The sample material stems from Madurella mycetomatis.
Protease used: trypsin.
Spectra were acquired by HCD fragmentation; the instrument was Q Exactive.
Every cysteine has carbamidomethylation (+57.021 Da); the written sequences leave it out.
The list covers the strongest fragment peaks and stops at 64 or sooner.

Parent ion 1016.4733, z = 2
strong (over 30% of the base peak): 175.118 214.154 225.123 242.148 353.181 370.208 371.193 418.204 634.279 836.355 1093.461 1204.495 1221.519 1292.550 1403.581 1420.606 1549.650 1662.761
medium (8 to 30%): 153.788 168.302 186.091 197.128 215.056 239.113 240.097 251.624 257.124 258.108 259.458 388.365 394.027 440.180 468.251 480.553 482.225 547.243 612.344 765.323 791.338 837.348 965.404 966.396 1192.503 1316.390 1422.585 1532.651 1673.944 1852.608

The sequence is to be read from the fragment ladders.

Precursor neutral mass is 2030.932 Da (m/z 1016.4733, charge state 2+).

y ions in order from the C-terminus, measured from water plus a proton (19.018):
y1 175.118: +156.100 = R
y3 418.204: +243.086 = a gap that fits D + Q, or E + N, or G + W (order open)
y4 547.243: +129.039 = E
y5 634.279: +87.036 = S
y6 765.323: +131.044 = M
y7 836.355: +71.032 = A
y8 965.404: +129.049 = E
y9 1093.461: +128.057 = Q
y10 1221.519: +128.058 = Q
y11 1292.550: +71.031 = A
y12 1420.606: +128.056 = Q
y13 1549.650: +129.044 = E
The last y ion falls 482.29 short of MH+, which corresponds to a stretch that the mass alone does not identify

From a start of one proton (1.007), the b ions read from the N-terminal end:
b2 242.148: +241.141 = a gap that fits L/I + Q (order open)
b3 370.208: +128.060 = Q
b5 612.344: +242.136 = a gap that fits E + L/I, or K + N (order open)

Across the two ladders, b 370.208 to the complement of y 1549.650: 113.09 = L/I

What the steps support is [gap 241.141]QLEQAQQEAMSE[gap 243.086]R; they leave the rest open. L stands for leucine or isoleucine, which have the same mass.

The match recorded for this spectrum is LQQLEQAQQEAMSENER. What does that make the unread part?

241.141 = LQ (calculated 241.143)
243.086 = NE (calculated 243.086)
Its calculated mass is 2030.933 Da, and the precursor gives 2030.932.

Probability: 99%
Explained peaks:
- 175.118: y1
- 418.204: y3
- 547.243: y4
- 634.279: y5
- 765.323: y6
- 836.355: y7
- 965.404: y8
- 1093.461: y9
- 1221.519: y10
- 1292.550: y11
- 1420.606: y12
- 1549.650: y13
- 1662.761: y14
- 242.148: b2
- 370.208: b3
- 612.344: b5
- 1204.495: y10-NH3
- 1403.581: y12-NH3
- 1532.651: y13-NH3
- 225.123: b2-NH3
- 353.181: b3-NH3
- 214.154: a2
- 240.097: int EQ-H2O
- 257.124: int QQ
- 258.108: int EQ
- 371.193: int QLE